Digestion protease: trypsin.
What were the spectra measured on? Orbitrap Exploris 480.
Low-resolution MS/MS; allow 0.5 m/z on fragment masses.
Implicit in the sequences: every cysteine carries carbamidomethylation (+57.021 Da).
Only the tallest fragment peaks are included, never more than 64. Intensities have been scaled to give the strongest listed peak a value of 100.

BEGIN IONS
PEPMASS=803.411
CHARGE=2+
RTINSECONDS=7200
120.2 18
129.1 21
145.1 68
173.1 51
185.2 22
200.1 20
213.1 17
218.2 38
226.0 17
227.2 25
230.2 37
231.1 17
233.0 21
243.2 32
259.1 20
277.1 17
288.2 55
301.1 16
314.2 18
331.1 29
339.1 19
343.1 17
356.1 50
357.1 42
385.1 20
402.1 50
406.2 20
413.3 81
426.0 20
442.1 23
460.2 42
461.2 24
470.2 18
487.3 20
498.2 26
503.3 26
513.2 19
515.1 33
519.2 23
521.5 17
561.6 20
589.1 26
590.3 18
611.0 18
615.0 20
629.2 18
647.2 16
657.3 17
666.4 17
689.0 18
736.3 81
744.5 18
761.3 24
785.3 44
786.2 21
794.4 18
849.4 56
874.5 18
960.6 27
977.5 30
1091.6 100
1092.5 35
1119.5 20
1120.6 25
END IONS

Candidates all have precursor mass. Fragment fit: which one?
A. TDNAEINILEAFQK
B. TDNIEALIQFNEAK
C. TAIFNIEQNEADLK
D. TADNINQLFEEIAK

The answer is D, TADNINQLFEEIAK. Series b and y, matched ions: 2 for A, 5 for B, 2 for C and 13 for D.

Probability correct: 0.99
Annotated peaks: 218.2 [y2+ +AK], 331.1 [y3+ +I], 460.2 [y4+ +E], 589.1 [y5+ +E], 736.3 [y6+ +F], 849.4 [y7+ +L], 977.5 [y8+ +Q], 1091.6 [y9+ +N], 173.1 [b2+ +TA], 288.2 [b3+ +D], 402.1 [b4+ +N], 515.1 [b5+ +I], 629.2 [b6+ +N], 129.1 [y1-H2O+], 200.1 [y2-H2O+], 314.2 [y3-NH3+], 385.1 [b4-NH3+], 498.2 [b5-NH3+], 145.1 [a2+], 487.3 [a5+], 794.4 [precursor-H2O++], 1092.5 [y9+ 13C]